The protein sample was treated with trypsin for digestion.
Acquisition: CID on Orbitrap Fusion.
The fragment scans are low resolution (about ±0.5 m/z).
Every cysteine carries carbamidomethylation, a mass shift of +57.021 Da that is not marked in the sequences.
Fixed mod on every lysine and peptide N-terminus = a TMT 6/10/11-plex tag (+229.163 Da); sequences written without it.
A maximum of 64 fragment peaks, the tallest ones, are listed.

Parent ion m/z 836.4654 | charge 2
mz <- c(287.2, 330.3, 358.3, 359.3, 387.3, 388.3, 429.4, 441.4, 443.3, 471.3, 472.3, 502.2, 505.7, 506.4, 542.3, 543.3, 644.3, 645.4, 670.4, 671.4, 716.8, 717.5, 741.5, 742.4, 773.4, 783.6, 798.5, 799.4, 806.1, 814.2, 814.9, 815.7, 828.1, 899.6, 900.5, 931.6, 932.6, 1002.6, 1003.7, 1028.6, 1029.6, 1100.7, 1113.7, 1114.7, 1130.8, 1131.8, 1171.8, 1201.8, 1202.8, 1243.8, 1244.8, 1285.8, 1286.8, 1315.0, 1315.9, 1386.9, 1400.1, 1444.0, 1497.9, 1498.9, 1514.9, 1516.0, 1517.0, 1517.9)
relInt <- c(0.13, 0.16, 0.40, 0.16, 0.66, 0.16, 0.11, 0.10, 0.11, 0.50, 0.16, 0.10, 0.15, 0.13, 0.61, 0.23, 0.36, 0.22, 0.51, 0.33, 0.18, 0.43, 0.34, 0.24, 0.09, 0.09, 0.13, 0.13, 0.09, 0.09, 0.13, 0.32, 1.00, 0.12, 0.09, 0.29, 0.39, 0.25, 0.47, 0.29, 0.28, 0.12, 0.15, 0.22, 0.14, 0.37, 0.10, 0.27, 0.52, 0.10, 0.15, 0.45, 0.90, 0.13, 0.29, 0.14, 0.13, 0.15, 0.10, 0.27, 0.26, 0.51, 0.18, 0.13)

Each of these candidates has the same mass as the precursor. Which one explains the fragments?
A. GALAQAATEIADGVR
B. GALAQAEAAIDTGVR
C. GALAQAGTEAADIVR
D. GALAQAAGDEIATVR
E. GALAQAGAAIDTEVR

It is C, GALAQAGTEAADIVR.

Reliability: 99%
Peak assignments: y3 at 387.3, b4 at 542.3, b5 at 670.4, b3 at 471.3, b12 at 1285.8, b2 at 358.3, y6 at 644.3, b6 at 741.5, b9 at 1028.6, y9 at 931.6, y12 at 1201.8, y10 at 1002.6, b4 13C at 543.3, b3 13C at 472.3, a2 at 330.3, y3 13C at 388.3, y11 at 1130.8, y13 at 1315.0, b1 at 287.2, b7 at 798.5, b8 at 899.6, a3 at 443.3, b14 at 1497.9, y4 at 502.2, y7 at 773.4, b8 13C at 900.5